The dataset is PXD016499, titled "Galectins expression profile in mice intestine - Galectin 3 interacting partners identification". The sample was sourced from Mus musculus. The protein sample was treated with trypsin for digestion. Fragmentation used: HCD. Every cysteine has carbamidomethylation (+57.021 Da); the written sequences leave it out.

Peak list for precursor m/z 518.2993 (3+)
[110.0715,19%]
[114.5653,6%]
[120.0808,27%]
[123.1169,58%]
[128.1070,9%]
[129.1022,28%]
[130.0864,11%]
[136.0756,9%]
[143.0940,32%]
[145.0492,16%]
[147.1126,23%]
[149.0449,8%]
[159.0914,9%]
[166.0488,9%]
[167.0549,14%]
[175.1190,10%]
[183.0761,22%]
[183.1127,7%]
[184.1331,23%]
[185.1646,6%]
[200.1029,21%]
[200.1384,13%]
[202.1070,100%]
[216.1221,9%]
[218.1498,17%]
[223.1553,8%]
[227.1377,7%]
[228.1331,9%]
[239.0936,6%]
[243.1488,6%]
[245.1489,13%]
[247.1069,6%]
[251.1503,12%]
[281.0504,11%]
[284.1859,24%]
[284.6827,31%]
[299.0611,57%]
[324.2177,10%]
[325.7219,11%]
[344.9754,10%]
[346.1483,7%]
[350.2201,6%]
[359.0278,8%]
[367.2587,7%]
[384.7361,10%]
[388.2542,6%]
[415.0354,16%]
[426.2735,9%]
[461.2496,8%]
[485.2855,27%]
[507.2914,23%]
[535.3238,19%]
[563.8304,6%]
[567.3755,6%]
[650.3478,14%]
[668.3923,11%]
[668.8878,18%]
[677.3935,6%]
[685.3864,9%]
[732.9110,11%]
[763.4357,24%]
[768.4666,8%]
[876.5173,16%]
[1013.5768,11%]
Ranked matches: {"AQQVIHIIDFGLAK": "99%"}
Elemental formula: C72H117N19O19
Intensity explained: 35%
Bonds covered: 10 of 13
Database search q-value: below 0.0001
From protein: Casein kinase I isoform gamma-3 (Csnk1g3, Q8C4X2)
Protein positions: 177-190
Organism: Mus musculus
Precursor neutral mass: 1551.876 Da
Annotation: y1 at 147.1126; y2 at 218.1498; y4 at 388.2542; y5 at 535.3238; y6 at 650.3478; y7 at 763.4357; y8 at 876.5173; y9 at 1013.5768; y9++ at 507.2914; y10++ at 563.8304; y12++ at 677.3935; b2 at 200.1029; y1-H2O at 129.1022; y1-NH3 at 130.0864; y2-H2O at 200.1384; y12-H2O++ at 668.3923; y12-NH3++ at 668.8878; y13-NH3++ at 732.9110; b2-NH3 at 183.0761; internal VIH at 350.2201; imm. H at 110.0715; imm. F at 120.0808